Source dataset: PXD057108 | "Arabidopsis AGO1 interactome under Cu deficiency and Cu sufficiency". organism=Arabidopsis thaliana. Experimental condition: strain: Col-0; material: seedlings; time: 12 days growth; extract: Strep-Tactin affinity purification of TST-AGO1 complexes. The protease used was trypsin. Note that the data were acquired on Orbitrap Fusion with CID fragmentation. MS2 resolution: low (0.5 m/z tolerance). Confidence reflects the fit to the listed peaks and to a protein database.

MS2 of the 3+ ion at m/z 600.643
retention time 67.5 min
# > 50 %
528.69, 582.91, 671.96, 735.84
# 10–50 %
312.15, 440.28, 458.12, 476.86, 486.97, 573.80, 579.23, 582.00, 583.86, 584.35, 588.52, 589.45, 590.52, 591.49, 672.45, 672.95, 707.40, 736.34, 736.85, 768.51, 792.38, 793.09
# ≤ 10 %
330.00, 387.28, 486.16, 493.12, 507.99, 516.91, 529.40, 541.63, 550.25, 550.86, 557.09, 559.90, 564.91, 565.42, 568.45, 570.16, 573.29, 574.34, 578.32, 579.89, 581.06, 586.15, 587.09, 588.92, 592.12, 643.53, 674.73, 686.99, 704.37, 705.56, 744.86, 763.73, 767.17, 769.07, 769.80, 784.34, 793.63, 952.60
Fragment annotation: 312.15 -> y2 +HR, 671.96 -> y12(2+), 735.84 -> y14(2+) +GA, 792.38 -> y15(2+) +L, 387.28 -> b4, 458.12 -> b5 +A, 440.28 -> b5-H2O, 528.69 -> y15(3+) or b11-H2O(2+), 707.40 -> y13(2+) or b8-H2O
Top candidate: DTLGAPLGDAYGLLMHR, probability 0.90
Calculated mass: 1798.9036 Da; Explained intensity: 36%; Residues the ladder does not order: D1-T2, P6-M15, H16-R17